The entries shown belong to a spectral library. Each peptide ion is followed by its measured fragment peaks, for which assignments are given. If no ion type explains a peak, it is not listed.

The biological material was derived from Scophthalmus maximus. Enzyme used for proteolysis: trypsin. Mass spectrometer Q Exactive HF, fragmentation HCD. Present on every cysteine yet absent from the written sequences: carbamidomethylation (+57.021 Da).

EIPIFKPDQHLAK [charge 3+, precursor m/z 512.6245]
  215.139 ; intensité 100 (a2+)
  431.916 ; intensité 82 (y11+++)
  808.428 ; intensité 74 (y7+)
  129.102 ; intensité 70 (y1-H2O+)
  647.371 ; intensité 49 (y11++)
  147.113 ; intensité 34 (y1+)
  542.301 ; intensité 25 (y9++)
  110.071 ; intensité 19 (imm H)
  243.133 ; intensité 17 (b2+)
  1083.592 ; intensité 16 (y9+)
  130.086 ; intensité 15 (y1-NH3+)
  598.840 ; intensité 15 (y10++)
  200.140 ; intensité 14 (y2-H2O+)
  120.081 ; intensité 14 (imm F)
  201.123 ; intensité 13 (y2-NH3+)
  468.767 ; intensité 12 (y8++)
How sure: 99%